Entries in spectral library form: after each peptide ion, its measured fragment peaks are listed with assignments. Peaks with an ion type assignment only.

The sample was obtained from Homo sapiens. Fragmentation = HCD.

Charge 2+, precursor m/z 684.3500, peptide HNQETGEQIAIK
110.072 100 immonium H
129.103 32 y1-H2O
130.086 21 y1-NH3
147.113 54 y1
235.082 23 b2-NH3
252.109 95 b2
260.197 41 y2
331.234 45 y3
362.156 28 b3-H2O
380.168 21 b3
398.664 25 b7^2+
444.315 8 y4
462.694 23 b8^2+
509.210 25 b4
519.236 21 b9^2+
610.253 19 b5
675.840 43 p-NH3^2+
758.434 19 y7
796.323 29 b7
859.487 40 y8
924.381 100 b8
988.524 35 y9
1037.467 32 b9
1091.480 9 b10-NH3
1099.559 23 y10-NH3
1108.496 66 b10
1116.597 55 y10
1213.608 8 y11-NH3
1221.592 10 b11
1230.635 56 y11
Certainty: 0.99